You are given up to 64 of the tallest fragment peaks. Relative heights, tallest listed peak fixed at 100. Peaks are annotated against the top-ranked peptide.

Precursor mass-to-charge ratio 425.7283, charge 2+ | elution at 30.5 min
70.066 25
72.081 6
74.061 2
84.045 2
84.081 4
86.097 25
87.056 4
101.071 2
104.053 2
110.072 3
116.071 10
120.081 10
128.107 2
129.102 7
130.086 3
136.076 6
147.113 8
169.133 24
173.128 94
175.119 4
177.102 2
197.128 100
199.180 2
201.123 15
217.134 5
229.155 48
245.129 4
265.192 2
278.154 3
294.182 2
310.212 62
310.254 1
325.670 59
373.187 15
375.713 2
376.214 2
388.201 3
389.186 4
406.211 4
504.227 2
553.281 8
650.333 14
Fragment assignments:
* 173.128 = a2
* 325.670 = y5++
* 86.097 = imm. L/I
* 70.066 = imm. P
* 201.123 = b2
* 373.187 = internal PFQ
* 650.333 = y5
* 120.081 = imm. F
* 553.281 = y4
* 147.113 = y1
* 129.102 = y1-H2O
* 217.134 = internal PF-CO
* 406.211 = y3
* 389.186 = y3-NH3
* 84.081 = imm. K-NH3
* 245.129 = internal PF
* 388.201 = y3-H2O
* 130.086 = y1-NH3
* 278.154 = y2
* 104.053 = imm. M
* 101.071 = imm. Q
* 504.227 = internal PFQM
* 84.045 = imm. Q-NH3
Rank 1: SIPFQMK (99%)
Chemical formula: C39H63N9O10S
Share of listed intensity explained: 53%
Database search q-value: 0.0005
Protein match: Uncharacterized protein (PSYICH_LOCUS14928, A0A9P0GMS7)
Location: 1079-1085
Order not shown by the fragments: S1-I2

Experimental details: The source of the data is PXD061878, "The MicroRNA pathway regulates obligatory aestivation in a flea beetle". Sample organism: Psylliodes chrysocephalus. Sample conditions: material: whole body, adult females (pool of 4). Digestion protease: trypsin. The mass spectrometer used was Q Exactive, with HCD as the fragmentation method.